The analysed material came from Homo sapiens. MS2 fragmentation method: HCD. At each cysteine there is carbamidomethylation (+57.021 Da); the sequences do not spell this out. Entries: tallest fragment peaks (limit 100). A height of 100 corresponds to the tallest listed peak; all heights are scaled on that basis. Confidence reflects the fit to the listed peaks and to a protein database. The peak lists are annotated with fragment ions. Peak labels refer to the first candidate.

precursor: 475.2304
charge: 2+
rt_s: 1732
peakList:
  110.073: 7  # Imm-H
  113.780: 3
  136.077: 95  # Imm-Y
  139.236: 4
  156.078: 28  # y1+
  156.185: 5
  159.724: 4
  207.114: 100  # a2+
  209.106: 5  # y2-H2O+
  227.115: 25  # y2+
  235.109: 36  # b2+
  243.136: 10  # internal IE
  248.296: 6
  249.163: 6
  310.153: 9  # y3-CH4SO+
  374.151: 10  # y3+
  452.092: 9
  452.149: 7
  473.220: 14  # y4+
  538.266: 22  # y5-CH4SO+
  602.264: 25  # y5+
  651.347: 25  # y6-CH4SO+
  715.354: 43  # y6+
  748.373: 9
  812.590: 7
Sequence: AYIEVM(+15.99)AH (confidence 0.99)
Mods: oxidation on M6
Theoretical neutral mass: 948.4375 Da
Bond coverage: 6 of 7
Taxon: Homo sapiens
Measured neutral mass: 948.446 Da
Order taken from the database: A1-Y2